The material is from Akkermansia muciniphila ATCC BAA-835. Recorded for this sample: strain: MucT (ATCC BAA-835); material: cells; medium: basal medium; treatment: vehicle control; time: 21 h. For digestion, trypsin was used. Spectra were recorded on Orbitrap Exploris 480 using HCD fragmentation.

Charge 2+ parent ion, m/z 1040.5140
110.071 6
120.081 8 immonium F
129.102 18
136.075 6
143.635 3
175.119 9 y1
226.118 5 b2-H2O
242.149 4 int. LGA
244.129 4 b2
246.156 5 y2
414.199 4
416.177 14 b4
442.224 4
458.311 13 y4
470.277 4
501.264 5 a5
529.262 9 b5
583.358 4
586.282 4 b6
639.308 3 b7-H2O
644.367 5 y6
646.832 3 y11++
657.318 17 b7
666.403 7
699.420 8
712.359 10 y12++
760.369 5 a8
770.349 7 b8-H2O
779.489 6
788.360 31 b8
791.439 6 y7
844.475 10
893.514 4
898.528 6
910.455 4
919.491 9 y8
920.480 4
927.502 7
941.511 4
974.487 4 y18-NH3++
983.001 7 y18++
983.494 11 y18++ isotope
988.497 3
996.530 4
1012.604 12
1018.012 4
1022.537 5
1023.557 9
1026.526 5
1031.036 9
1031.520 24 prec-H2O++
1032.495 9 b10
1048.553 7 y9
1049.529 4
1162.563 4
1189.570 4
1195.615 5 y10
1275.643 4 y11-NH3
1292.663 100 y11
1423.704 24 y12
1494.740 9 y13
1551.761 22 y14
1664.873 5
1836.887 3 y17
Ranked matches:
1. DKGDLGAMPFEQFADLVAR, 0.99
PTMs: none; Elemental formula: C92H142N24O29S; Precursor error: +1.9 ppm; Backbone bonds with an ion: 15 of 18; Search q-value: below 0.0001; From protein: Threonine--tRNA ligase (thrS, B2UMJ4); Residues: 601-619; Taxon: Akkermansia muciniphila; Precursor neutral mass: 2079.013 Da; Order not fixed by the main ion series: G3-D4, A14-D15, L16-V17